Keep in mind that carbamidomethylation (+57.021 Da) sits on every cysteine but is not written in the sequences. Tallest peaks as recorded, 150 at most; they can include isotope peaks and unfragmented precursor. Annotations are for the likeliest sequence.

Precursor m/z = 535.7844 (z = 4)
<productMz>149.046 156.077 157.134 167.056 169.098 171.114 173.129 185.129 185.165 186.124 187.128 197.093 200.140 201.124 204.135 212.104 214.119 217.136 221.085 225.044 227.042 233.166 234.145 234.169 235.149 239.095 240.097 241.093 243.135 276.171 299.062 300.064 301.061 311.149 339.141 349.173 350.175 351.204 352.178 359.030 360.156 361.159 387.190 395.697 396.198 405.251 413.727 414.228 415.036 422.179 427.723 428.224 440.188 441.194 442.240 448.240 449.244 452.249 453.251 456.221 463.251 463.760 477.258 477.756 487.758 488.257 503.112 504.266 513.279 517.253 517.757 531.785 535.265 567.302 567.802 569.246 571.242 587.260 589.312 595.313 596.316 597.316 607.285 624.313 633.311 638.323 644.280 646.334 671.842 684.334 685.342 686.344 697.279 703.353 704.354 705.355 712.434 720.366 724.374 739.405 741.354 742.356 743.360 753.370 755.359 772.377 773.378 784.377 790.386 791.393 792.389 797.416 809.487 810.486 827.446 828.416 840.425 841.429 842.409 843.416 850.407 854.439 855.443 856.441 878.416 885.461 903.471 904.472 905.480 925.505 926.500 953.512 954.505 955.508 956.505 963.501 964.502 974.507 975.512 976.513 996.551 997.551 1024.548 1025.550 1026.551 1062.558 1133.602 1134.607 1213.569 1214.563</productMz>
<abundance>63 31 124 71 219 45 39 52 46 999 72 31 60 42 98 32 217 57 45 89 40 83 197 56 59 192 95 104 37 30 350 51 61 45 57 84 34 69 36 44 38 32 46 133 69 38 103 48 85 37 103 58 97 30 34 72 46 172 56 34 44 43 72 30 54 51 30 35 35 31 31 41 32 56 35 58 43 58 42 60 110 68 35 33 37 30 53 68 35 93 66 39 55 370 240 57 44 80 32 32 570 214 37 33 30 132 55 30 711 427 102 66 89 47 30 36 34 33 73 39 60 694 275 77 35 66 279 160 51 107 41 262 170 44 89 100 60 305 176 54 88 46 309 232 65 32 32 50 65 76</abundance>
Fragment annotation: 186.124 = a2, 187.128 = a2 iso1, 197.093 = b2-NH3, 204.135 = y2, 214.119 = b2, 339.141 = int SGGH, 351.204 = y3, 352.178 = y7++, 395.697 = y8++, 396.198 = y8++ iso1, 442.240 = int GLDR, 452.249 = y4, 453.251 = y4 iso1, 456.221 = int DRPS, 487.758 = y10++, 488.257 = y10++ iso1, 589.312 = y5, 638.323 = b6-NH3, 646.334 = y6, 703.353 = y7, 704.354 = y7 iso1, 705.355 = y7 iso2, 772.377 = y8-H2O, 773.378 = y8-H2O iso1, 790.386 = y8, 791.393 = y8 iso1, 792.389 = y8 iso2, 885.461 = y9-H2O, 903.471 = y9, 904.472 = y9 iso1, 905.480 = y9 iso2, 956.505 = y10-H2O, 974.507 = y10, 975.512 = y10 iso1, 976.513 = y10 iso2
Likeliest peptide: NVGLDRPSDLVALSGGHTFGK
Match probability: 99%
Also possible: nothing close
PTMs: none | Molecular formula: C93H150N28O30 | Theoretical neutral mass: 2139.1073 Da | Error: +0.6 ppm | Measured neutral mass: 2139.108 Da

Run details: Recorded for this sample: organism: Arabidopsis thaliana; strain: Columbia; material: submerged culture medium; genotype: wild type; medium: B5 liquid medium with 1% sucrose; extract: Lys-C/trypsin digest. Enzyme used for proteolysis: trypsin. Mass spectrometer Q Exactive, fragmentation HCD.